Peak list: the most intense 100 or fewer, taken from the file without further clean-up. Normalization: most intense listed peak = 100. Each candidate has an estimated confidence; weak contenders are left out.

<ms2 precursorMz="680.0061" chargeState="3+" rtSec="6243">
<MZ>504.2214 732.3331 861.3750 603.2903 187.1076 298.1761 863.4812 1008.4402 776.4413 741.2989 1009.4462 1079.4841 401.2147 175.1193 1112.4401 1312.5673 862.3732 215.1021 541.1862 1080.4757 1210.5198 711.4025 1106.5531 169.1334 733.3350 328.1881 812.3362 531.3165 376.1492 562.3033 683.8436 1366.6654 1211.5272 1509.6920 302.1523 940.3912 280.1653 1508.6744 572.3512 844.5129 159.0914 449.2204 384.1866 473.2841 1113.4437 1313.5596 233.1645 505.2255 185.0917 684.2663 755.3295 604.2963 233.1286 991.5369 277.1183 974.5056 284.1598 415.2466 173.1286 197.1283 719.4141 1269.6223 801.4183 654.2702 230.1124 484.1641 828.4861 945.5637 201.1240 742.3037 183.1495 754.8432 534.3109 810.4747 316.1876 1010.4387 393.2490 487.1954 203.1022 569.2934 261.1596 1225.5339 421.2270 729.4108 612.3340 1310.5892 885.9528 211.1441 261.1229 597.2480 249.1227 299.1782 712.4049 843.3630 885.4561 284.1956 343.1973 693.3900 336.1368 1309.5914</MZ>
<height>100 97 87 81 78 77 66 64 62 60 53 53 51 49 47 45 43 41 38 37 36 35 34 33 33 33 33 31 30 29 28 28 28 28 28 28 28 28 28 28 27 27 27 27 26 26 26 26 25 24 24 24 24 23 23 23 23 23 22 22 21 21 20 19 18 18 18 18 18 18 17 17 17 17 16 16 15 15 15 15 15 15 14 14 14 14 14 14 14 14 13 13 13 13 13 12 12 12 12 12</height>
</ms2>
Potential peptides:
  TTLVAGSVVMAFEEVCPER 0.99
Modifications: none; Chemical formula: C88H144N22O29S2; Explained intensity: 43%; Cleavages seen: 13 of 18; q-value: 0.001; Order not fixed by the main ion series: A5-V8, P17-E18
Identified fragments: 175.1193 = y1; 185.0917 = b2-H2O; 203.1022 = b2; 284.1956 = internal LVA; 298.1761 = b3-H2O; 299.1782 = b3-H2O M+1; 302.1523 = y5^2+; 316.1876 = b3; 343.1973 = internal GSVV; 384.1866 = y3-NH3; 401.2147 = y3; 415.2466 = b4; 449.2204 = internal VMAF; 487.1954 = y4-NH3; 504.2214 = y4; 505.2255 = internal FEEV; 597.2480 = y10-NH3^2+; 603.2903 = y5; 604.2963 = y5 M+1; 612.3340 = b7-H2O; 711.4025 = b8-H2O; 712.4049 = b8-H2O M+1; 729.4108 = b8; 732.3331 = y6; 733.3350 = y6 M+1; 810.4747 = b9-H2O; 828.4861 = b9; 843.3630 = y7-H2O; 861.3750 = y7; 862.3732 = y7 M+1; 1008.4402 = y8; 1009.4462 = y8 M+1; 1079.4841 = y9; 1210.5198 = y10; 1211.5272 = y10 M+1; 1309.5914 = y11; 1310.5892 = y11 M+1

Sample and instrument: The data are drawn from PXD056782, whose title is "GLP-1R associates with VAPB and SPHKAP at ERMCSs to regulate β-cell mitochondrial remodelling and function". The sample was taken from Rattus norvegicus. Recorded for this sample: material: beta cell line (insulinoma cells); extract: anti-FLAG co-immunoprecipitate, on-bead tryptic digest. Enzyme: trypsin. Acquisition details: instrument Q Exactive, fragmentation HCD.